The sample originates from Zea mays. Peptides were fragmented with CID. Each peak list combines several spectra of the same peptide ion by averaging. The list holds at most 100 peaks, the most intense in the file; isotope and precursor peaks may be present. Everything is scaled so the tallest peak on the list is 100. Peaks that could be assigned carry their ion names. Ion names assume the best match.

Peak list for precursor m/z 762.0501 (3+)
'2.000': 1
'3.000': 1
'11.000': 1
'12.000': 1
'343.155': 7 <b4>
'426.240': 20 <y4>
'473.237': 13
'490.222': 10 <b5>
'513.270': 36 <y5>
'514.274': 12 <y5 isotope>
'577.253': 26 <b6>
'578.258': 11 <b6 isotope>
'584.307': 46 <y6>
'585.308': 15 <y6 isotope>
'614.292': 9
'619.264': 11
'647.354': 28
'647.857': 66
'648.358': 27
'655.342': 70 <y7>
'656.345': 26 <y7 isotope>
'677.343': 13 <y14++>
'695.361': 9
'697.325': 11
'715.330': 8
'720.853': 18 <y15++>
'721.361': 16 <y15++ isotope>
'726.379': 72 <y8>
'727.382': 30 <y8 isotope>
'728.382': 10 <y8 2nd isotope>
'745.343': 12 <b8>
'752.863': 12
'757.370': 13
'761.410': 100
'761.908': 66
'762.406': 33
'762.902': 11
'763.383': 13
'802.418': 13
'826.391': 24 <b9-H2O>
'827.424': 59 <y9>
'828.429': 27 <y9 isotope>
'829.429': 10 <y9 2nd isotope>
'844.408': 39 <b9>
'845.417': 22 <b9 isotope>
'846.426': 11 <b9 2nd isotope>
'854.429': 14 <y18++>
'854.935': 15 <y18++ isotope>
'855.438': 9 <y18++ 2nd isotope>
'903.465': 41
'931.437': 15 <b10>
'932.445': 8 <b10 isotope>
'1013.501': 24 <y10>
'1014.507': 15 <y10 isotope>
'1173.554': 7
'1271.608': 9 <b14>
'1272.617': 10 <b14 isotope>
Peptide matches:
- GVADFSPAVSPSGVWTAAASPGPR (99%)
Calculated monoisotopic mass: 2283.1284 Da | Matched intensity: 61% | Backbone bonds with an ion: 13 of 23 | Order not shown by the fragments: G1-D4, P7-A8, P11-V14, P21-R24